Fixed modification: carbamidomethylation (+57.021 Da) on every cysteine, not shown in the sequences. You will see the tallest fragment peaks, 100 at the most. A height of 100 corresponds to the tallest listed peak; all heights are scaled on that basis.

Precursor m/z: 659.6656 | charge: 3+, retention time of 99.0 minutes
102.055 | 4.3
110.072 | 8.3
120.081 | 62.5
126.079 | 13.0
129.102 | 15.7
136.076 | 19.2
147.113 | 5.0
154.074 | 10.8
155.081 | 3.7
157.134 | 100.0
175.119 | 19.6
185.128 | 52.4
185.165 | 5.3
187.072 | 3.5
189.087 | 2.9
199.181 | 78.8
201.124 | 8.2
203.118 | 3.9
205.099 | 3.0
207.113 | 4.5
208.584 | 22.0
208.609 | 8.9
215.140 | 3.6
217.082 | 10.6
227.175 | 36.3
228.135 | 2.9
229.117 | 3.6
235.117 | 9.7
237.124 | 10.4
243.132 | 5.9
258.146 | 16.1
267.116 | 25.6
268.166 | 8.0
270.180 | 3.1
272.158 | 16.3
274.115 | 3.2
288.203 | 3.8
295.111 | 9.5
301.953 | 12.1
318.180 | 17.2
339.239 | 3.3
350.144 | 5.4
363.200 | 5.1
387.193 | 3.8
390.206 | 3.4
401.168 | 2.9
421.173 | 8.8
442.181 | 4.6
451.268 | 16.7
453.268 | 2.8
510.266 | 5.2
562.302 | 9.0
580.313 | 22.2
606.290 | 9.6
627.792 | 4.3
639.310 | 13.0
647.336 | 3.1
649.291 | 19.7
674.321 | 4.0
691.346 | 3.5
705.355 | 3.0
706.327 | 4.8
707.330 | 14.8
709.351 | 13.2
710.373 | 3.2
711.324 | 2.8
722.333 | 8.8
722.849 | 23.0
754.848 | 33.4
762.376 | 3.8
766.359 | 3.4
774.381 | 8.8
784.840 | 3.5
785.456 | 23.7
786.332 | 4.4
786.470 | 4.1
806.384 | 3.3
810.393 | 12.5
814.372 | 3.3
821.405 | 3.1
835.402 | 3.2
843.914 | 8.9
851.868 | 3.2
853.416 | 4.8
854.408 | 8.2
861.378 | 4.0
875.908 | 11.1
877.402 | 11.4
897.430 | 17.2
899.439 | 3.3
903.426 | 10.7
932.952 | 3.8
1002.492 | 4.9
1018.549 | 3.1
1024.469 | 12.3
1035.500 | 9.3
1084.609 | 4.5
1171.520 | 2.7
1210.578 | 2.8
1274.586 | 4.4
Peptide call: LLLEPHDLM(ox)LM(ox)EFTSR, 0.99
Formula: C87H141N21O27S2
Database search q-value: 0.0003
Fragment matches:
m/z 199.181: a2
m/z 120.081: F immonium
m/z 227.175: b2
m/z 754.848: y12++
m/z 722.849: y12-CH4SO++
m/z 175.119: y1
m/z 639.310: y5
m/z 875.908: y14++
m/z 843.914: y14-CH4SO++
m/z 110.072: H immonium
m/z 350.144: internal PHD
m/z 510.266: y4
m/z 363.200: y3
m/z 706.327: y11++
m/z 1274.586: y10
m/z 786.332: y6
m/z 102.055: E immonium
m/z 674.321: y11-CH4SO++
m/z 899.439: y7
m/z 1210.578: y10-CH4SO
m/z 453.268: internal LLEP

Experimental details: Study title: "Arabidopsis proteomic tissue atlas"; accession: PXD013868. Sample source (organism): Arabidopsis thaliana. Sample details: strain: Columbia-0; genotype: wild type. Digestion of the proteins employed trypsin. Acquired on Q Exactive HF with HCD.